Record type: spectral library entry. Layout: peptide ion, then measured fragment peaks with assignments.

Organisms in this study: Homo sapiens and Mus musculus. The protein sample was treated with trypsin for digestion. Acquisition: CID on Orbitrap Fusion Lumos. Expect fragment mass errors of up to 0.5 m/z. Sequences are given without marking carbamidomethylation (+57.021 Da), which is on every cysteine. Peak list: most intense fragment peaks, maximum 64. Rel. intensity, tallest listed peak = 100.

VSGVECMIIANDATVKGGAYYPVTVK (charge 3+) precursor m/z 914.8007
592.01 14
692.01 12 y13²⁺
761.96 12
763.35 8 b7
777.39 12
778.48 10
808.06 9
834.49 10
842.46 100
843.29 38
846.97 9
848.45 10
849.55 10
852.95 13
860.76 15
864.78 9
868.46 11
869.41 12 y7
870.46 16
871.22 11
873.54 13 b17²⁺
874.57 10
875.55 14
876.42 19 b8
877.63 73 y17²⁺
878.74 53
879.81 15
881.78 20
882.63 13
883.70 10
884.45 12
885.67 15
887.44 9
888.47 36
889.38 10
890.51 20
891.56 10
892.58 13
893.70 11
894.73 27
895.73 16
896.74 68
897.99 22
900.11 10
900.92 9
902.04 12 b18²⁺
903.08 9
904.25 12
905.40 17
934.16 61 y18²⁺
935.18 14
989.32 11
990.76 47 y19²⁺
991.65 14
992.78 9
1010.00 14
1054.57 12 y10
1056.29 30 y20²⁺
1057.14 9
1136.35 55 y21²⁺
1193.05 9
1200.84 80 y22²⁺
1201.70 12
1278.87 12 y24²⁺
Probability: 99%

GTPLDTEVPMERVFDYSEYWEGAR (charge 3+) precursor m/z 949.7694
537.34 2
538.28 2
618.25 2
696.24 2
781.60 2
795.42 4 b8-H2O
796.37 2 b8-H2O+i
813.41 3 b8
835.45 2
844.47 2
878.72 2
891.33 12 y22-H2O³⁺
892.23 2
895.94 3
897.45 100 y22³⁺
898.78 4
903.44 3
906.34 2
909.64 2
910.53 2
911.66 2
912.53 3
913.85 4
914.96 2
920.30 2
923.32 2
926.55 4
927.51 2
929.34 3
930.34 7
931.29 4
932.00 10
932.80 6
935.19 3
936.01 3
938.08 3
940.39 4
982.87 2
997.60 3 y8
998.54 2 y8+i
1018.21 24 y16²⁺
1019.06 7
1033.81 3
1034.58 2
1039.36 2
1067.78 10 y17²⁺
1068.56 2
1091.59 2
1103.51 2
1112.65 2
1129.49 2
1132.61 7
1133.67 2
1156.52 5
1160.43 2 y9
1161.59 2 y9+i
1182.75 6 y19²⁺
1183.57 3
1204.23 4
1240.38 6
1241.14 5
1296.87 2
1345.48 5
1346.20 3
Probability: 99%